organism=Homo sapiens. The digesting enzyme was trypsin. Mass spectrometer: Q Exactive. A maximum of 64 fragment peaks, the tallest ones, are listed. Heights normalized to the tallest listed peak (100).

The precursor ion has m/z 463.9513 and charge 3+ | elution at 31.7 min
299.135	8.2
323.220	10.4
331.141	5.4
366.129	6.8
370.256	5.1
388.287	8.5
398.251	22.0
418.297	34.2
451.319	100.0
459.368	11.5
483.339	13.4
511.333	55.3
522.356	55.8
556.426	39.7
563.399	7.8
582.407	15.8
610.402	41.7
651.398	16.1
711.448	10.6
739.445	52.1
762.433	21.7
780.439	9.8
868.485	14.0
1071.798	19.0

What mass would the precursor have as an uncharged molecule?
A neutral mass of 1388.832 Da follows from (m/z − 1.00728) × 3.

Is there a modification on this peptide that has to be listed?
Yes, list a TMTpro tag on K9.

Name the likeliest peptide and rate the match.
RQIIVEEAK[TMTpro] [confident]

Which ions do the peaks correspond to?
370.256: a(3) | 398.251: b(3) | 451.319: y(1) | 483.339: a(4) | 511.333: b(4) | 522.356: y(2) | 582.407: a(5) | 610.402: b(5) | 651.398: y(3) | 711.448: a(6) | 739.445: b(6) | 762.433: y(4)-H2O | 780.439: y(4) | 868.485: b(7)